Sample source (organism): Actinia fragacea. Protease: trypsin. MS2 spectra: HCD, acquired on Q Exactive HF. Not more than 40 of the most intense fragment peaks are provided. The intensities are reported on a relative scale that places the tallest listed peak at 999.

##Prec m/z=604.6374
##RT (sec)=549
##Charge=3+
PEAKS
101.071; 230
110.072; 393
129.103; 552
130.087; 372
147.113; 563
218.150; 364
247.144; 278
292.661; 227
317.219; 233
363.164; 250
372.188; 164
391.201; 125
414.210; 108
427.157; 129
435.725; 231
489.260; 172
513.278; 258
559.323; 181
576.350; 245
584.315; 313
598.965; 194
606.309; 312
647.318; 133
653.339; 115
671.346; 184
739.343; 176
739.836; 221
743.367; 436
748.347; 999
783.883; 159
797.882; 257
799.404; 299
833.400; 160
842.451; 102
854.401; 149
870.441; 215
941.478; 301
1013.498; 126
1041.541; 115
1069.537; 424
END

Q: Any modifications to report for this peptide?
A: No, there is none to report.

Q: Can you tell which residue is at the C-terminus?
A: Lysine (K).

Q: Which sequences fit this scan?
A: REQVASQAAQHSSDVAK 99%

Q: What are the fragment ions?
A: {"748.347": "b14 2+", "147.113": "y1", "129.103": "y1-H2O", "743.367": "y7", "1069.537": "b10", "110.072": "immonium H", "130.087": "y1-NH3", "218.150": "y2", "584.315": "b5", "606.309": "y6", "941.478": "b9", "799.404": "b7", "513.278": "b4", "797.882": "b15 2+", "317.219": "y3", "435.725": "b8 2+", "101.071": "immonium Q", "292.661": "b5 2+", "739.836": "b14-NH3 2+", "870.441": "b8", "598.965": "parent-NH3 3+", "671.346": "b6", "739.343": "b14-H2O 2+", "372.188": "y7 2+", "833.400": "b16 2+", "854.401": "y8-NH3", "647.318": "b12 2+", "427.157": "internal-HSSD", "1013.498": "y10", "391.201": "b7-H2O 2+", "1041.541": "a10", "653.339": "b6-H2O", "414.210": "b3", "842.451": "a8"}

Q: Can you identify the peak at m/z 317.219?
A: The peak at m/z 317.219 is assigned to y3, which represents the last 3 residues (VAK), charge 1+.

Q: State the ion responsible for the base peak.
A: mz=748.347; ion=b14 2+; description=the first 14 residues (REQVASQAAQHSSD), charge 2+